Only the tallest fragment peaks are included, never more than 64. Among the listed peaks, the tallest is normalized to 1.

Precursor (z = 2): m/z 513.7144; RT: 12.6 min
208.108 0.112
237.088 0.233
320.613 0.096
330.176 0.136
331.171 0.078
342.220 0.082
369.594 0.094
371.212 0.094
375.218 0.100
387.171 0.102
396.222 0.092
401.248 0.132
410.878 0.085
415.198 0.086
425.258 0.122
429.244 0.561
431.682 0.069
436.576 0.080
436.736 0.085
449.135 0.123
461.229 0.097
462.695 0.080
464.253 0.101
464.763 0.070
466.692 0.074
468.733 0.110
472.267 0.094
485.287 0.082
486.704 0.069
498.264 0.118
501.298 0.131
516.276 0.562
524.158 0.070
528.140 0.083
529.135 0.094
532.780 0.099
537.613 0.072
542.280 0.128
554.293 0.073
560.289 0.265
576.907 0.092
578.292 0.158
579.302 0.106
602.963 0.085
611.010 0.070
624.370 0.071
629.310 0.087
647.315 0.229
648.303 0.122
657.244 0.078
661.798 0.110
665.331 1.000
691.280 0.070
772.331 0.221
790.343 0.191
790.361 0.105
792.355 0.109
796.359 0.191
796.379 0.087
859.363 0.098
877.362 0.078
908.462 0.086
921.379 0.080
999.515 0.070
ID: DDMSNKVSM
P(correct): 99%
Modifications: none
Calculated monoisotopic mass: 1025.4158 Da
Error: -1.5 ppm
Bonds covered: 7 of 8
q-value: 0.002
From protein: Syndecan-4 (Sdc4, O35988)
Residues: 123-131
Protein's organism: Mus musculus
Order not shown by the fragments: none
Assigned peaks: 237.088 -> y2, 464.253 -> y4, 578.292 -> y5, 665.331 -> y6, 796.379 -> y7, 449.135 -> b4, 691.280 -> b6, 790.343 -> b7, 877.362 -> b8, 560.289 -> y5-H2O, 647.315 -> y6-H2O, 648.303 -> y6-NH3, 772.331 -> b7-H2O, 859.363 -> b8-H2O, 330.176 -> internal SNK, 429.244 -> internal SNKV

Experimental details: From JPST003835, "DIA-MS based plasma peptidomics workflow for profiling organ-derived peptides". The sample originates from Mus musculus. Sample details: material: kidney; extract: endogenous peptide extract. Digestion protocol: none (no protease). Data were collected on timsTOF HT.